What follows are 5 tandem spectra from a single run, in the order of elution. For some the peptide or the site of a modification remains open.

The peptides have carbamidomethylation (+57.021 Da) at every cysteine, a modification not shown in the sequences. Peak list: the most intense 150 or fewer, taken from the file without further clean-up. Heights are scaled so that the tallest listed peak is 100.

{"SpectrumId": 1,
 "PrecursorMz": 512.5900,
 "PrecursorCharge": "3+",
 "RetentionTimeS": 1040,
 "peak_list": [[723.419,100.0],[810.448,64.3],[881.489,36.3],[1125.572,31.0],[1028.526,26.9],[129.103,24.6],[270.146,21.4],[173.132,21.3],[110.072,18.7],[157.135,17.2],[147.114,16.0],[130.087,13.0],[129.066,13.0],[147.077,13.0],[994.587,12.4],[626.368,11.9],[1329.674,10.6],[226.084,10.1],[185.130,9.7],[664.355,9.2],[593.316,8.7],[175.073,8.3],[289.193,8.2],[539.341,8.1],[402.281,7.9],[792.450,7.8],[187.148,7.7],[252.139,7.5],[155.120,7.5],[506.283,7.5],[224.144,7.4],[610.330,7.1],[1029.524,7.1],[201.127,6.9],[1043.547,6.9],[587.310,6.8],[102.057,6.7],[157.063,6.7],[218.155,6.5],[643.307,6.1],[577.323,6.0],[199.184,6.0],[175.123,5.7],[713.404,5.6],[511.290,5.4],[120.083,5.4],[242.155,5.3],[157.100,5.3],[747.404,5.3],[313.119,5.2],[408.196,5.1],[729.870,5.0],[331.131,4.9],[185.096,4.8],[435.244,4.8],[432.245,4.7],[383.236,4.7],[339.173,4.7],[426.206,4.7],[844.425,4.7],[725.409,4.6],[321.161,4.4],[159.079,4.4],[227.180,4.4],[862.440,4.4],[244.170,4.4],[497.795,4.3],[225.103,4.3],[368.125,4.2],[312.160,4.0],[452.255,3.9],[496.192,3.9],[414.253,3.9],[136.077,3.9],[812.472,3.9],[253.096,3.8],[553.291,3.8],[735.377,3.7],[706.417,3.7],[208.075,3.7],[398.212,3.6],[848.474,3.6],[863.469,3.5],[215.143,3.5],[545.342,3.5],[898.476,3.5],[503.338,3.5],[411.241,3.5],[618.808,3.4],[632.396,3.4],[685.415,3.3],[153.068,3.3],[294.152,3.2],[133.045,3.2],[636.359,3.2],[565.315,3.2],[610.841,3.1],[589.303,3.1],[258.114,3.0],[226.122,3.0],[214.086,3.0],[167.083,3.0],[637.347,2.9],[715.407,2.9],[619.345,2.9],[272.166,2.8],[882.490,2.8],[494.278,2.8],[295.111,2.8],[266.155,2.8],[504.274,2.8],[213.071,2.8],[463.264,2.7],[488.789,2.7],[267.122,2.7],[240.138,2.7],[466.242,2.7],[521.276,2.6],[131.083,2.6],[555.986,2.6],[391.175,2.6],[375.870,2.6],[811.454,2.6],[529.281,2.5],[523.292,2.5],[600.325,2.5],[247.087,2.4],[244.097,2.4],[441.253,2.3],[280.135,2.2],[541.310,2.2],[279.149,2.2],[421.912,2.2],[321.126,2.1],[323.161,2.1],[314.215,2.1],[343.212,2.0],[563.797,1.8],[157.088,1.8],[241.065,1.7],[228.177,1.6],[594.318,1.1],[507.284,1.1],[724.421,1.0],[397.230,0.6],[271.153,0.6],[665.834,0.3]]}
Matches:
* SSS[Phospho]SLLASPSHIAAK (confidence 50%)
* SSSS[Phospho]LLASPSHIAAK (confidence 25%)
* SS[Phospho]SSLLASPSHIAAK (confidence 10%)
* S[Phospho]SSSLLASPSHIAAK (confidence 10%)
Localization is not certain.
Labelled peaks (first sequence): 147.114 = y1+ | 218.155 = y2+ | 289.193 = y3+ | 402.281 = y4+ | 539.341 = y5+ | 626.368 = y6+ | 723.419 = y7+ | 810.448 = y8+ | 881.489 = y9+ | 441.253 = y9++ | 994.587 = y10+ | 497.795 = y10++ | 175.073 = b2+ | 129.103 = y1-H2O+ | 130.087 = y1-NH3+ | 201.127 = y2-NH3+ | 272.166 = y3-NH3+ | 792.450 = y8-H2O+ | 863.469 = y9-H2O+ | 432.245 = y9-H2O++ | 488.789 = y10-H2O++ | 157.063 = b2-H2O+ | 244.097 = b3-H3PO4+ | 331.131 = b4-H3PO4+ | 147.077 = a2+ | 368.125 = int S[Phospho]SL | 110.072 = H immonium | 724.421 = y7+ 13C | 811.454 = y8+ 13C | 882.490 = y9+ 13C

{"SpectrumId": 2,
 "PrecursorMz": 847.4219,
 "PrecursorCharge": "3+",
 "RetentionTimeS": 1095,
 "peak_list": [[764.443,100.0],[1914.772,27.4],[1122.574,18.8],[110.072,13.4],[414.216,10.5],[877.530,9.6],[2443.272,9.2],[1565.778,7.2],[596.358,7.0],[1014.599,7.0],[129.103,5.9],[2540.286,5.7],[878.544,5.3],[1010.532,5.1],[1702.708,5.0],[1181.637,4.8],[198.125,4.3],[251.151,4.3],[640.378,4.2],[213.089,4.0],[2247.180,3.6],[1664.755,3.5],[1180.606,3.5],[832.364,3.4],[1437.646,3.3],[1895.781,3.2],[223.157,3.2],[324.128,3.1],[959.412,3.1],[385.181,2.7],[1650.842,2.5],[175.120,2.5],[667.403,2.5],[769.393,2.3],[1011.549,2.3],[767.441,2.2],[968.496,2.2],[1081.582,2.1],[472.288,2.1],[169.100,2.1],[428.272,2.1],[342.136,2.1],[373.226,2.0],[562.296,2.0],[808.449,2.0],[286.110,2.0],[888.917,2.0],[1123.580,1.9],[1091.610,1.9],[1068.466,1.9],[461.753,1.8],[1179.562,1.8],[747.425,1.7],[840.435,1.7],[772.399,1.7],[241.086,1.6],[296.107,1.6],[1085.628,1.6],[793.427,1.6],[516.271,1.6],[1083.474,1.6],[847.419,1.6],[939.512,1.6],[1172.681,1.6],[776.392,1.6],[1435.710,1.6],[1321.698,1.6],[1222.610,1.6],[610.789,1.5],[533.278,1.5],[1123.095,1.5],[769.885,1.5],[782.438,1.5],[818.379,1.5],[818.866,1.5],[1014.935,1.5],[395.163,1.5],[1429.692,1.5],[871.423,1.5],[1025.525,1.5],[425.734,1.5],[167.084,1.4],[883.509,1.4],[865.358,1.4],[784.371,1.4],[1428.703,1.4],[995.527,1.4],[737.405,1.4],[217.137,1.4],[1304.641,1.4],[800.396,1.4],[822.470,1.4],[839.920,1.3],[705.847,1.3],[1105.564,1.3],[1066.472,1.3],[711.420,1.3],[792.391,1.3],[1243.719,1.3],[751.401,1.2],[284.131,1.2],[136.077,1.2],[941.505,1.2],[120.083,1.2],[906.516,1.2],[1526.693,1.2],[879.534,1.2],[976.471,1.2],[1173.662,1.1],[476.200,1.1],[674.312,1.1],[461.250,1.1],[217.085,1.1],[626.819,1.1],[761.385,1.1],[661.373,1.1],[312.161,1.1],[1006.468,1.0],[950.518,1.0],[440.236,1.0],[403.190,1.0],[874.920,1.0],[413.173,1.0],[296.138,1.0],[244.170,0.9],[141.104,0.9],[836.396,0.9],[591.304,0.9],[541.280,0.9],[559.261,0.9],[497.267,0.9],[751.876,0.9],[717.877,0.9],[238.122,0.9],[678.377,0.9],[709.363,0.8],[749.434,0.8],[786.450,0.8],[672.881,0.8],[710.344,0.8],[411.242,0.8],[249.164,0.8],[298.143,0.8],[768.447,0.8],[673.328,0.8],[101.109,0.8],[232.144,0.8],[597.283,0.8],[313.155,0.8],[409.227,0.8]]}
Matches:
* KSPTM[Oxidation]EQAVQT[Phospho]ASAHLPAPAPVGR (confidence 50%)
* KS[Phospho]PTM[Oxidation]EQAVQTASAHLPAPAPVGR (confidence 25%)
* KSPTM[Oxidation]EQAVQTAS[Phospho]AHLPAPAPVGR (confidence 10%)
Localization is not certain.
Labelled peaks (first sequence): 175.120 = y1+ | 232.144 = y2+ | 428.272 = y4+ | 596.358 = y6+ | 667.403 = y7+ | 764.443 = y8+ | 877.530 = y9+ | 1014.599 = y10+ | 1085.628 = y11+ | 1172.681 = y12+ | 1243.719 = y13+ | 818.379 = b7+ | 1526.693 = b14+ | 832.364 = b15++ | 888.917 = b16++ | 411.242 = y4-NH3+ | 747.425 = y8-NH3+ | 941.505 = y19-H3PO4++ | 198.125 = b2-H2O+ | 1437.646 = b13-H2O+ | 1428.703 = b14-H3PO4+ | 1565.778 = b15-H3PO4+ | 839.920 = b16-H3PO4++ | 101.109 = a1+ | 847.419 = p+++ | 296.138 = int SAH | 110.072 = H immonium

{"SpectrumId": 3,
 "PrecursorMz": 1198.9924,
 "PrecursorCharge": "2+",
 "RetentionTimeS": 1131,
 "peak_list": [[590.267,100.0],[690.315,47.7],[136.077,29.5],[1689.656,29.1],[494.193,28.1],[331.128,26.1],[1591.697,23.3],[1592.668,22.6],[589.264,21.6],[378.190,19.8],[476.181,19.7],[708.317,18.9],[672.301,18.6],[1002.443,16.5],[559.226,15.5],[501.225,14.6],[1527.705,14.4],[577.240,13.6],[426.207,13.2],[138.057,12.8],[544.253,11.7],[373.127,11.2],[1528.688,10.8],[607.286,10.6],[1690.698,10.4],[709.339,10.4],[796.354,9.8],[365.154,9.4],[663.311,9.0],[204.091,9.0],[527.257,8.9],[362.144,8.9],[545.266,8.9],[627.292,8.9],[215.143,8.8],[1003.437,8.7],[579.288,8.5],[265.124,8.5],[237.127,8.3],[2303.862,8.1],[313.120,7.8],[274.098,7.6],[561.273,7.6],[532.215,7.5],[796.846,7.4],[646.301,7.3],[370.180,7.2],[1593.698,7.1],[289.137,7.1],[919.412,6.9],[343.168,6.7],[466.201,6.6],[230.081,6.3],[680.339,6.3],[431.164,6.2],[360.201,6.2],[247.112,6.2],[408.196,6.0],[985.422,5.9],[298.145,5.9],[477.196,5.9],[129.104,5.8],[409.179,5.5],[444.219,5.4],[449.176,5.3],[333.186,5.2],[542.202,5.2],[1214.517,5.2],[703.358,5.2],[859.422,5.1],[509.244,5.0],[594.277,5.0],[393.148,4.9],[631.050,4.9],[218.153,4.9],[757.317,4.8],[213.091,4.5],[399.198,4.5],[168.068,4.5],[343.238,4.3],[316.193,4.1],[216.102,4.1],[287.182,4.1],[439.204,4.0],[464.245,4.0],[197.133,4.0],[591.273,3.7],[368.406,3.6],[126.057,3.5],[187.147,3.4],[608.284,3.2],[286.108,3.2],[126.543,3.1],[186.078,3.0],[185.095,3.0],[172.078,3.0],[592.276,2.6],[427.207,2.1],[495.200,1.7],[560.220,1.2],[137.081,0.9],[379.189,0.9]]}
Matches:
* GGDYTLTPGSQSSEM[Oxidation]S[Phospho]LPDCKA (confidence 70%)
* GGDYTLTPGSQSS[Phospho]EM[Oxidation]SLPDCKA (confidence 10%)
* GGDYTLTPGSQS[Phospho]SEM[Oxidation]SLPDCKA (confidence 5%)
* something else (confidence 15%)
Localization is not certain.
Labelled peaks (first sequence): 218.153 = y2+ | 378.190 = y3+ | 590.267 = y5+ | 703.358 = y6+ | 1689.656 = y15+ | 230.081 = b3+ | 393.148 = b4+ | 494.193 = b5+ | 607.286 = b6+ | 708.317 = b7+ | 919.412 = y8-H3PO4+ | 1591.697 = y15-H3PO4+ | 796.354 = y15-H3PO4++ | 476.181 = b5-H2O+ | 589.264 = b6-H2O+ | 690.315 = b7-H2O+ | 466.201 = a5+ | 579.288 = a6+ | 316.193 = int TLT | 343.168 = int TPGS | 370.180 = int PGSQ | 136.077 = Y immonium | 137.081 = Y immonium 13C | 495.200 = b5+ 13C | 591.273 = y5+ 13C | 592.276 = y5+ 13C2 | 608.284 = b6+ 13C

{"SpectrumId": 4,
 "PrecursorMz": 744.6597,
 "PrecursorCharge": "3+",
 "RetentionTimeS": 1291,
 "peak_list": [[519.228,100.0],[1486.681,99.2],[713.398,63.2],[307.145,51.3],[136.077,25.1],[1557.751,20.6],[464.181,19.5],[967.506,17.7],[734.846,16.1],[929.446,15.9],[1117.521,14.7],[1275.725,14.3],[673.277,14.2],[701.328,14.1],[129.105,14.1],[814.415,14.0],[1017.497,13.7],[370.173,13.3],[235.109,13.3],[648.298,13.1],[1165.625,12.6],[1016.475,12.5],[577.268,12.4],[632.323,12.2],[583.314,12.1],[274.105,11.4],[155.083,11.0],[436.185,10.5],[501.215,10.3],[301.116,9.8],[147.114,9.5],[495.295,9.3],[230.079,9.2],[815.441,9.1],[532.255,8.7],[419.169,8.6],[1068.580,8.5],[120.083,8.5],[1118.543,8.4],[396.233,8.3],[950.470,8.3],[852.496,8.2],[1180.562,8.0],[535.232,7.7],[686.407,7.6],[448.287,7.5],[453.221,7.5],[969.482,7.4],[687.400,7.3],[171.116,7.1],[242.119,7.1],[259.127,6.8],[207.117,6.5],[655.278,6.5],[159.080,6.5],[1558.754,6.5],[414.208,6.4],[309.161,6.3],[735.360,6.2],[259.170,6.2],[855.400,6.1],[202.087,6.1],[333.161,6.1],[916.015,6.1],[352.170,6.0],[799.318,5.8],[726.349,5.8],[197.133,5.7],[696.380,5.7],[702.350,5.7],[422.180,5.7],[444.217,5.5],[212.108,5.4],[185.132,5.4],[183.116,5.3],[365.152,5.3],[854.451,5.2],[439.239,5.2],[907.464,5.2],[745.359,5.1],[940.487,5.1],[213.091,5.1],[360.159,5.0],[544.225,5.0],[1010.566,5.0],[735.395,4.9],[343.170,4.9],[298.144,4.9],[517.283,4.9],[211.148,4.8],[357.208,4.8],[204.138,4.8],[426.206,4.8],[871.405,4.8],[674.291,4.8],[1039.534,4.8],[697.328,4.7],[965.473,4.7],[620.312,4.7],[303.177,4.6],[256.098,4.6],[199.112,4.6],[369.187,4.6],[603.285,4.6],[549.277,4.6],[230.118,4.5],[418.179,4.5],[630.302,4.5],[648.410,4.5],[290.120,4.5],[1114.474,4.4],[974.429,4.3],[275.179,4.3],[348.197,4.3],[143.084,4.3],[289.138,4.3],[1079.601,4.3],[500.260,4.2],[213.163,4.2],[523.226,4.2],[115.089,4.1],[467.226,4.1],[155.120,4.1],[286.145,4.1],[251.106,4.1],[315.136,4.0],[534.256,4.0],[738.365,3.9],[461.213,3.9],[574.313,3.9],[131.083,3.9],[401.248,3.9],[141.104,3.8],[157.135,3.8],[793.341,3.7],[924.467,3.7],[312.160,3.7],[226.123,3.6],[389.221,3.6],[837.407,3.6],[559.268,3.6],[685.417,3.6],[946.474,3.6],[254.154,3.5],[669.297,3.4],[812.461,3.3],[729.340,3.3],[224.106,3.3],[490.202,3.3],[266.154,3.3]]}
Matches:
* GGDYALAPGSQTSDLS[Phospho]LPDCK (confidence 99%)
Labelled peaks: 147.114 = y1+ | 307.145 = y2+ | 422.180 = y3+ | 519.228 = y4+ | 632.323 = y5+ | 799.318 = y6+ | 1114.474 = y9+ | 230.079 = b3+ | 464.181 = b5+ | 577.268 = b6+ | 648.298 = b7+ | 129.105 = y1-H2O+ | 289.138 = y2-H2O+ | 290.120 = y2-NH3+ | 501.215 = y4-H2O+ | 701.328 = y6-H3PO4+ | 814.415 = y7-H3PO4+ | 929.446 = y8-H3PO4+ | 1016.475 = y9-H3PO4+ | 1117.521 = y10-H3PO4+ | 559.268 = y10-H3PO4++ | 1486.681 = y14-H3PO4+ | 1557.751 = y15-H3PO4+ | 630.302 = b7-H2O+ | 871.405 = b10-H2O+ | 202.087 = a3+ | 436.185 = a5+ | 620.312 = a7+ | 155.083 = int PG | 211.148 = int LP | 230.118 = int QT | 235.109 = int YA | 348.197 = int YAL | 370.173 = int PGSQ | 136.077 = Y immonium | 1558.754 = y15-H3PO4+ 13C

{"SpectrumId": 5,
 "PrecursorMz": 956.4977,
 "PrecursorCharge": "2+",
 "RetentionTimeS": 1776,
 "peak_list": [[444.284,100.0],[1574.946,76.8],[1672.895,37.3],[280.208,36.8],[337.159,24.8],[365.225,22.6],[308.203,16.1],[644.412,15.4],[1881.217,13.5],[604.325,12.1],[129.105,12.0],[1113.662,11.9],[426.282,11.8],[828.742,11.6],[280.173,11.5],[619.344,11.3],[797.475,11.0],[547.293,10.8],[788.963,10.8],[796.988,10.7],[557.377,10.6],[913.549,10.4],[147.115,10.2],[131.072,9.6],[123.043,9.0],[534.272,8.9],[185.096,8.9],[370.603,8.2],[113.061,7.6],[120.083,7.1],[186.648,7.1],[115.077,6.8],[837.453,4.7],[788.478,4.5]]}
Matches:
* [Gln->pyro-Glu]-QQPPLGPSSS[Phospho]LLSLPSLK (confidence 25%)
* [Gln->pyro-Glu]-QQPPLGPS[Phospho]SSLLSLPSLK (confidence 25%)
* [Gln->pyro-Glu]-QQPPLGPSS[Phospho]SLLSLPSLK (confidence 20%)
* [Gln->pyro-Glu]-QQPPLGPSSSLLS[Phospho]LPSLK (confidence 20%)
Localization is not certain.
Labelled peaks (first sequence): 147.115 = y1+ | 444.284 = y4+ | 1672.895 = y16+ | 547.293 = b5+ | 1113.662 = y11-H3PO4+ | 1574.946 = y16-H3PO4+

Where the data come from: The material is from Mus musculus. The study asks how T cell receptor, TGF-beta receptor and IL-6 receptor signals combine to shape early kinase signalling during regulatory T cell versus Th17 induction. D10.G4.1 mouse CD4+ T cells were left unactivated or stimulated for 10 min with combinations of CD3/CD28 beads, TGF-beta1 and IL-6 (four biological replicates), and phosphopeptides were quantified label-free. Proteolytic enzyme: trypsin. What were the spectra measured on? Q Exactive HF.